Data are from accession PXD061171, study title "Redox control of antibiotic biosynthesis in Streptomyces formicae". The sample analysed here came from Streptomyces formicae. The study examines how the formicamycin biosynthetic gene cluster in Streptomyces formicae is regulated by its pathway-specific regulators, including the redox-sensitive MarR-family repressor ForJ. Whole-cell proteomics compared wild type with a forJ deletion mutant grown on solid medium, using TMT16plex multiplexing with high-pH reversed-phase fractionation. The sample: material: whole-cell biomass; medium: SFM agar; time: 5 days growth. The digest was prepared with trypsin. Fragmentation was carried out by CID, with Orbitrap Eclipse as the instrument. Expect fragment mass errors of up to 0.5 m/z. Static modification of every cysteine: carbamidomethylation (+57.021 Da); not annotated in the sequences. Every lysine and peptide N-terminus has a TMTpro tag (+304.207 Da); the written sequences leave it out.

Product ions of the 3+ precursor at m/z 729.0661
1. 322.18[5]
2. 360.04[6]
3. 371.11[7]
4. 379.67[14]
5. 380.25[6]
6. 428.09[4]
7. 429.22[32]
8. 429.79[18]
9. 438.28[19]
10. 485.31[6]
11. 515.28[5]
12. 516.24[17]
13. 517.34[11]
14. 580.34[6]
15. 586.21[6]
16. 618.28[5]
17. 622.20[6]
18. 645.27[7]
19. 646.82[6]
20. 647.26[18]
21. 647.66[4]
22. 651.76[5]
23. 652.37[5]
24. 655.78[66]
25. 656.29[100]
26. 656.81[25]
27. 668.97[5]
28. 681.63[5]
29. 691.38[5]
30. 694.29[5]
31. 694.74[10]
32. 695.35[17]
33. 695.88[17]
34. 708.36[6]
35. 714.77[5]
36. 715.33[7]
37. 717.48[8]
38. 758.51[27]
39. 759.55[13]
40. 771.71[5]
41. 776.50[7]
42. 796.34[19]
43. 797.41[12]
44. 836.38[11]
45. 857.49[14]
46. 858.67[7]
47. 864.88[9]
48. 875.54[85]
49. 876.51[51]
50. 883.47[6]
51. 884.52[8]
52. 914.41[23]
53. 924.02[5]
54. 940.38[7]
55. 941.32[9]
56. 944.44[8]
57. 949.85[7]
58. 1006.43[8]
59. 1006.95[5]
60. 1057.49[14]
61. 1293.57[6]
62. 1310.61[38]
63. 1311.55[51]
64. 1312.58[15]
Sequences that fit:
1. VLTASVPSGEGSPLTYFR	very high
Formula: C93[13C]7H158N22[15N]2O30
Mass error: +0.6 ppm
Matched intensity: 49%
Bond coverage: 9 of 17
Protein's organism: Streptomyces formicae
Neutral mass: 2184.176 Da
Residues the ladder does not order: V1-T3, A4-S5, P7-E10, P13-L14, F17-R18
Peak annotations: y2 = 322.18, b6^2 = 438.28, y3 = 485.31, y4 = 586.21, b3 = 618.28, y12-NH3^2 or y12-H2O^2 = 647.26, b11^2 = 651.76, y12^2 = 656.29, b12^2 = 695.35, b5-H2O = 758.51, b5-H2O isotope = 759.55, b5 = 776.50, y6 = 796.34, y6 isotope = 797.41, b6-H2O = 857.49, b6-H2O isotope = 858.67, b6 = 875.54, b6 isotope = 876.51, y7 = 883.47, y8 = 940.38, y12-NH3 = 1293.57, y12 = 1310.61